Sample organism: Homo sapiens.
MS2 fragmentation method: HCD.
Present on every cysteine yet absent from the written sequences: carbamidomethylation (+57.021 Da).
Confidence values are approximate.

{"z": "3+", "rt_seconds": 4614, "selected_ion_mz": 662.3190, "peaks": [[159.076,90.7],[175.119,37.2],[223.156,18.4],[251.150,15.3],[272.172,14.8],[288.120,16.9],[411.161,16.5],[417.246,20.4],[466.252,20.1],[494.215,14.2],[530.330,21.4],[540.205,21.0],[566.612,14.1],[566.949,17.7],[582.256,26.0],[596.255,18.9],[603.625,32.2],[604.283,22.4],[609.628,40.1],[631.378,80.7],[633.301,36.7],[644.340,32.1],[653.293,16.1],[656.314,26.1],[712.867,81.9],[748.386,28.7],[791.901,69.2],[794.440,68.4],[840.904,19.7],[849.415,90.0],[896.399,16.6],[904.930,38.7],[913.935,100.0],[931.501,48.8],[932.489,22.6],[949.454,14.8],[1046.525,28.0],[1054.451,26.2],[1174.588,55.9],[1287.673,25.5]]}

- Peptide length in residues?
  A total of 17 residues.

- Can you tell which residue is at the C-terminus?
  Arginine (R).

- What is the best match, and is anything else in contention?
  - SAEDSAHIQDHYTLLER, 0.99

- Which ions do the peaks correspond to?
  y15(2+) at 913.935 | b2 at 159.076 | y14(2+) at 849.415 | y11(2+) at 712.867 | y5 at 631.378 | y13(2+) at 791.901 | y6 at 794.440 | y9 at 1174.588 | y7 at 931.501 | y15(3+) at 609.628 | y15-H2O(2+) at 904.930 | y1 at 175.119 | y10(2+) at 644.340 | y12(2+) at 748.386 | y8 at 1046.525 | b10 at 1054.451 | p-H2O(3+) at 656.314 | y10 at 1287.673 | y4 at 530.330 | y3 at 417.246 | y7(2+) at 466.252 | y14-NH3(2+) at 840.904 | b11(2+) at 596.255 | internal HI-CO at 223.156 | y14(3+)+i at 566.949 | b3 at 288.120 | internal DSAH at 411.161 | internal HI at 251.150 | y16(2+) at 949.454 | y14(3+) at 566.612